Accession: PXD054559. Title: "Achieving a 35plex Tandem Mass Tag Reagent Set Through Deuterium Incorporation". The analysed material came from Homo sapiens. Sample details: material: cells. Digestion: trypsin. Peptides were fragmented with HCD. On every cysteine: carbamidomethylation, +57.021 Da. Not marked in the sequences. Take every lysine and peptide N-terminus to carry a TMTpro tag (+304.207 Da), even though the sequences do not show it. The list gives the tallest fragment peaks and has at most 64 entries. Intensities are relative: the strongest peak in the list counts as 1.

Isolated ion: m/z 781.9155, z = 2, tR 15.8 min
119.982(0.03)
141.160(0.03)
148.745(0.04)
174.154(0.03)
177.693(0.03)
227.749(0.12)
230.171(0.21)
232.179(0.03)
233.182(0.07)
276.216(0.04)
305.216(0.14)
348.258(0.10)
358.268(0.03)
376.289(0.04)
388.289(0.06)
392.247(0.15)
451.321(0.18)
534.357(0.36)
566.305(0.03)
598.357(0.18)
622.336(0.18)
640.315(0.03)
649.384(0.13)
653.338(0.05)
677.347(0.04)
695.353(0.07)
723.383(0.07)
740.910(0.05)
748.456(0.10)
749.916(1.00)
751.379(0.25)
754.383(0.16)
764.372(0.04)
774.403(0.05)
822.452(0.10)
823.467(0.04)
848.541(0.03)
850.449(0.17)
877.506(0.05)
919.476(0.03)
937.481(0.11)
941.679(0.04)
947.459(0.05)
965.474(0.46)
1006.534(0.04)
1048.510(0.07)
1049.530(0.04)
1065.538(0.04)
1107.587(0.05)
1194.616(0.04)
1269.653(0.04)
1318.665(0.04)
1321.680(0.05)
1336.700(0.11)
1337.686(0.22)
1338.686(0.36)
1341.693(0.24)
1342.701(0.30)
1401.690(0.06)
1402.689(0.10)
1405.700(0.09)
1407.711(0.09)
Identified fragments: y1 (451.321) | y2 (598.357) | b1 (392.247) | b3 (622.336) | b4 (751.379) | b5 (850.449) | b6 (965.474) | y2-CH4SO (534.357) | y3-CH4SO (649.384) | y4-CH4SO (748.456) | y6-CH4SO (1006.534) | y7-CH4SO (1107.587) | b6-H2O (947.459) | b7-CH4SO (1048.510) | a4 (723.383) | a5 (822.452) | a6 (937.481) | prec-CH4SO 2+ (749.916) | tag ion (305.216)
Rank 1: STEEVDM[Oxidation]K, 0.99
Modified residues: oxidation on M7; Elemental formula: C53[13C]14H113N11[15N]4O24S; Calculated mass: 1561.8155 Da; Precursor mass error: +0.6 ppm; Intensity explained: 53%; Protein match: Ubiquitin carboxyl-terminal hydrolase 16 (USP16, Q9Y5T5); Location: 531-538; Organism: Homo sapiens; Observed mass: 1561.816 Da; Order taken from the database: T2-E3